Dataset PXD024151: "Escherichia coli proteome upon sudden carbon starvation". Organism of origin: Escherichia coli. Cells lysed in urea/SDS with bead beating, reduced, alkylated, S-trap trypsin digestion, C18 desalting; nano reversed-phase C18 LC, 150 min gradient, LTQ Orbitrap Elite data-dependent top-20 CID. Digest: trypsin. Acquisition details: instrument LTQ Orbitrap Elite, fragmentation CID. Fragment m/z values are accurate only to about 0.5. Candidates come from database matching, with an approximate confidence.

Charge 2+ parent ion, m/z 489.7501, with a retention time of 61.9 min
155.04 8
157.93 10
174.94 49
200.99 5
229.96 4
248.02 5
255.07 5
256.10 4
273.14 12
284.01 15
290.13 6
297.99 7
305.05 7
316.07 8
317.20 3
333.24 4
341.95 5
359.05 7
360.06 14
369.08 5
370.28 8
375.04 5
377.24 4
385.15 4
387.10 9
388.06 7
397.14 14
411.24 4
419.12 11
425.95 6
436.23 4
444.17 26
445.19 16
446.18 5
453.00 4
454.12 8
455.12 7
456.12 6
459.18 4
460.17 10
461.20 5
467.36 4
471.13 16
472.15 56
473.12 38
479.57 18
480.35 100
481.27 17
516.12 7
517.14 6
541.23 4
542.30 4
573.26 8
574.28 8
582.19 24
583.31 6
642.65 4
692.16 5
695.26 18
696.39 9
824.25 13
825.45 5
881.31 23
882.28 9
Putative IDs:
#1 PGELYNGTK (confidence 99%)
Modifications: none; Chemical formula: C43H67N11O15; Bond coverage: 7 of 8; Observed mass: 977.486 Da; Peptide ends: one end was not made by the enzyme; Order not fixed by the main ion series: T8-K9
Peaks accounted for: 248.02 y2; 305.05 y3; 419.12 y4; 582.19 y5; 695.26 y6; 824.25 y7; 881.31 y8; 155.04 b2; 284.01 b3; 397.14 b4; 229.96 y2-H2O; 369.08 a4; 480.35 parent-H2O 2+; 583.31 y5 M+1; 696.39 y6 M+1; 825.45 y7 M+1; 882.28 y8 M+1